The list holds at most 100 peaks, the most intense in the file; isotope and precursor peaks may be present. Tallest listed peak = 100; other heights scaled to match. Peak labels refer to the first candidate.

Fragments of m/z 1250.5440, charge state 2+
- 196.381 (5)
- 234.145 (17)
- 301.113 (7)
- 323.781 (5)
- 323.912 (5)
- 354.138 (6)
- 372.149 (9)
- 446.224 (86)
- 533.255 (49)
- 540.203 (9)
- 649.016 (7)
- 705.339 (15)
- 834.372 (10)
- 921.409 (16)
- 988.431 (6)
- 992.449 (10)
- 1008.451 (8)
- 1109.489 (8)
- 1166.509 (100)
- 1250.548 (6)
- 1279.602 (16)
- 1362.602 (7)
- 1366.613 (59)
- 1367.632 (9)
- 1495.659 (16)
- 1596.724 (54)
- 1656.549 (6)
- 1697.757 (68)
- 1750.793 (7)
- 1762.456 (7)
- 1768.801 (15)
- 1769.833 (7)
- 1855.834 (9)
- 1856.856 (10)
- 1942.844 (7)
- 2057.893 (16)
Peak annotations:
234.145  y2
301.113  b4
354.138  b5-18
372.149  b5
446.224  y4
533.255  y5
540.203  b7-18
705.339  y7
834.372  y8
921.409  y9
1008.451  y10
1109.489  y11
1166.509  y12
1279.602  y13
1366.613  y14
1495.659  y15
1596.724  y16
1697.757  y17
1750.793  y18-18
1768.801  y18
1855.834  y19
1942.844  y20
2057.893  y21
Likeliest peptide: GAGDAADSSATTESLGTSSETASPDSK
Probability correct: 99%
Modifications: none
Precursor mass error: +0.1 ppm
Intensity explained: 87%
Bond coverage: 20 of 26
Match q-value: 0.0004
Source protein: CSD domain-containing protein (cey-3, P91398)
Position in protein: 203-229
Taxon: Caenorhabditis elegans
Order not fixed by the main ion series: G1-D4, T21-A22, P24-D25, S26-K27

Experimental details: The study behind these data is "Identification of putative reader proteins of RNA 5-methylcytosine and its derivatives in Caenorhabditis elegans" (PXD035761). Sample from Caenorhabditis elegans. Proteolytic enzyme: trypsin. The mass spectrometer used for acquisition was Q Exactive. Fragment m/z values are singly charged equivalents where a charge could be assigned, and as recorded otherwise.